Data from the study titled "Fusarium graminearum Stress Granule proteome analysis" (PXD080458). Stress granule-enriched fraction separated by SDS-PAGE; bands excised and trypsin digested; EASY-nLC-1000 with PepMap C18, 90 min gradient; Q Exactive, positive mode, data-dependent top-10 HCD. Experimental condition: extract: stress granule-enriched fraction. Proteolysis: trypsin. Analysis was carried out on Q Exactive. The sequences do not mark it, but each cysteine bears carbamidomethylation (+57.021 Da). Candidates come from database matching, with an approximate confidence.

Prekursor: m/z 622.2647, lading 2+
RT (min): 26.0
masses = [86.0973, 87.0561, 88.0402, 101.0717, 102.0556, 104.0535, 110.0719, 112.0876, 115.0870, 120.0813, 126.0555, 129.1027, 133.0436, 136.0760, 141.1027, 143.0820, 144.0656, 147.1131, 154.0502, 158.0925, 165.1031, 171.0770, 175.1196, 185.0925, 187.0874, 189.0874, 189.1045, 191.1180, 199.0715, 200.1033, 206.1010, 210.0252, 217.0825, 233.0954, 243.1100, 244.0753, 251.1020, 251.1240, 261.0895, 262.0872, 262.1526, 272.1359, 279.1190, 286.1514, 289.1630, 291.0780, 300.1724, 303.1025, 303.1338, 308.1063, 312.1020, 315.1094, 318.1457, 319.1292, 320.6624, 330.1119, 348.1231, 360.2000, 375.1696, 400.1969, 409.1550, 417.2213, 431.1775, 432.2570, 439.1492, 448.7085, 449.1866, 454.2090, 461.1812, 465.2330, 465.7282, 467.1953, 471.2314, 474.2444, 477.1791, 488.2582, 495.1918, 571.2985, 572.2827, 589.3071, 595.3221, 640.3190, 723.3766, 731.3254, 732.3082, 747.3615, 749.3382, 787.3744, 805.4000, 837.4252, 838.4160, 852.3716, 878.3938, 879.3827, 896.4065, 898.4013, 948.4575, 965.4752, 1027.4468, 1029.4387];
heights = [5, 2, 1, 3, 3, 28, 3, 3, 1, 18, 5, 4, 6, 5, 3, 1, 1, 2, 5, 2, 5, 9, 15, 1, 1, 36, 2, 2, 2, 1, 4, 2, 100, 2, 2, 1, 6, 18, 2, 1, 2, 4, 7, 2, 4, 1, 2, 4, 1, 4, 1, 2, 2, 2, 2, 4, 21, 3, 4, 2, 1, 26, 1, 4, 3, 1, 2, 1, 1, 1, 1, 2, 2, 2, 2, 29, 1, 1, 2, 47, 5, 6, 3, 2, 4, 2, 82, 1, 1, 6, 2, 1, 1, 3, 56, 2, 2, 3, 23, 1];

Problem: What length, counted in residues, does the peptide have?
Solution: 11 residues in total.

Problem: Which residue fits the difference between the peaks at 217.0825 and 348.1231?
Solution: Taking the difference yields 131.0406, in agreement with methionine (M), residue mass 131.0405.

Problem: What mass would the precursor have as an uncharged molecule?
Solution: From (m/z − 1.00728) × 2 we get 1242.515 Da.

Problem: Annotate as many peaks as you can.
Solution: y1 +R at 175.1196, y2 +N at 289.1630, y3 +A at 360.2000, y4 +G at 417.2213, y5 +A at 488.2582, y6 +T at 589.3071, y7 +C at 749.3382, y7²⁺ at 375.1696, y8 +F at 896.4065, y8²⁺ at 448.7085, y9 +M at 1027.4468, b2 +SE at 217.0825, b3 +M at 348.1231, b4 +F at 495.1918, y1-NH3 at 158.0925, y2-NH3 at 272.1359, y4-NH3 at 400.1969, y5-NH3 at 471.2314, y6-H2O at 571.2985, y6-NH3 at 572.2827, y6-H2O²⁺ at 286.1514, y7-H2O at 731.3254, y7-NH3 at 732.3082, y8-H2O at 878.3938, y8-NH3 at 879.3827, b2-H2O at 199.0715, b3-H2O at 330.1119, b4-H2O at 477.1791, a2 at 189.0874, a4 at 467.1953, internal AGA at 200.1033, internal EM-CO at 233.0954, internal GAN at 243.1100, internal CT-H2O at 244.0753, internal MF-CO at 251.1240, internal EM at 261.0895, internal CT at 262.0872, internal MF at 279.1190, internal FC at 308.1063, internal FCT at 409.1550, internal MFC at 439.1492, N immonium at 87.0561, E immonium at 102.0556, M immonium at 104.0535, R-NH3 immonium at 112.0876, F immonium at 120.0813, C(cam) immonium at 133.0436

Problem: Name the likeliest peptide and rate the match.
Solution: SEMFCTAGANR - confident

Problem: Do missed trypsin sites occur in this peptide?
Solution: None were missed.

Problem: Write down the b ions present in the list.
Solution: b2, b3 and b4.

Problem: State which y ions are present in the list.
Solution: y1, y2, y3, y4, y5, y6, y7, y8 and y9.